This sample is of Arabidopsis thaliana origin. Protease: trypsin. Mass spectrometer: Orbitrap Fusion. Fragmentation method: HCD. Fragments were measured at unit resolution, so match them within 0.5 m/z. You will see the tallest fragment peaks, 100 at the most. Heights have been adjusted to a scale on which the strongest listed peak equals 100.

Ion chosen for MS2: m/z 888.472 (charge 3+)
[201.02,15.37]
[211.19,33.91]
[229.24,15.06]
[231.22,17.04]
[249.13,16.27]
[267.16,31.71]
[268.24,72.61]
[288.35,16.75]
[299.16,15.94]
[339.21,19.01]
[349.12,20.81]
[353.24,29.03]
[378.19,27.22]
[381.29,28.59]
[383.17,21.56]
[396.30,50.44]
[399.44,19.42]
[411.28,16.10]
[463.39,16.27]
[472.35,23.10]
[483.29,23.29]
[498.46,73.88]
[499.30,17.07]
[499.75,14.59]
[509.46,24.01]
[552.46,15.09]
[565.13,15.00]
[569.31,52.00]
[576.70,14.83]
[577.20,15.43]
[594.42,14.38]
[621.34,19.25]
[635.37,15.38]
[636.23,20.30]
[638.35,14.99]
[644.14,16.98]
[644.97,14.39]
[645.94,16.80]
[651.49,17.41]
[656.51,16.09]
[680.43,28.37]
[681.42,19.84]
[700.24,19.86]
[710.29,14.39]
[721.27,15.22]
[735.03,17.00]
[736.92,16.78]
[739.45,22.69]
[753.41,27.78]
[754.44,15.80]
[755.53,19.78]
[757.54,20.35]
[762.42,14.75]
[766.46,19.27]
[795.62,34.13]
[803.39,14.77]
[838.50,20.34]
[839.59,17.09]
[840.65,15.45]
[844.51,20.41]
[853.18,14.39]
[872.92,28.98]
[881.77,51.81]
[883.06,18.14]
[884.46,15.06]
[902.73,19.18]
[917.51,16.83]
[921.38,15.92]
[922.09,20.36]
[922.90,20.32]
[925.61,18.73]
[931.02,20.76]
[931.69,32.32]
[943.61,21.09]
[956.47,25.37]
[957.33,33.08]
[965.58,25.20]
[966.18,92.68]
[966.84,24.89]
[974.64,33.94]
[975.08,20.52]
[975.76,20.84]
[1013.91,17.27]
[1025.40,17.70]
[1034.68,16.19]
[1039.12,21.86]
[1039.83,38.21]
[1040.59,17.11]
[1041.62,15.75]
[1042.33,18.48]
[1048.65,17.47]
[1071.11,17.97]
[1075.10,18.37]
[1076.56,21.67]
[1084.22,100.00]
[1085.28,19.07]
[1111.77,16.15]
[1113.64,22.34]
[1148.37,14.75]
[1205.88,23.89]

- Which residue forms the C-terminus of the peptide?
  It is valine (V).

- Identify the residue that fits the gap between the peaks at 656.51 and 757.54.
  The residue mass of threonine (T) is 101.05, which matches the gap of 101.03.

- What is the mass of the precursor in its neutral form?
  Subtract 1.00728 from the m/z and multiply the result by 3: 2662.394 Da.

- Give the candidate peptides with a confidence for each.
  EHEIFTVSPISHLVDGVSFAPIGLV
Confidence: 99%

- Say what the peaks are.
  y2+ (231.22); b2+ (267.16); y3+ (288.35); b3+ (396.30); b8++ (472.35); y5+ (498.46); y5+ iso1 (499.30); b4+ (509.46); y6+ or b15+++ (569.31); b5+ (656.51); b6-H2O+ (739.45); b6+ (757.54); b14++ (795.62); b7-H2O+ (838.50); b15++ (853.18); b16++ (881.77); y9+ (902.73); b17++ (931.02); b8+ (943.61); b18++ (974.64)

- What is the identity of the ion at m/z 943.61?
  mz=943.61; ion=b8+; description=the first 8 residues (EHEIFTVS), charge 1+

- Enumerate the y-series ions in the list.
  y2, y3, y5 and y9.

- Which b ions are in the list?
  b2, b3, b4, b5, b6, b8, b14, b15, b16, b17 and b18.

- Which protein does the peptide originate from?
  Probable galactinol--sucrose galactosyltransferase 6 (RFS6, Q8RX87), residues 644 to 668; the same sequence is also encoded elsewhere (other genes: 5).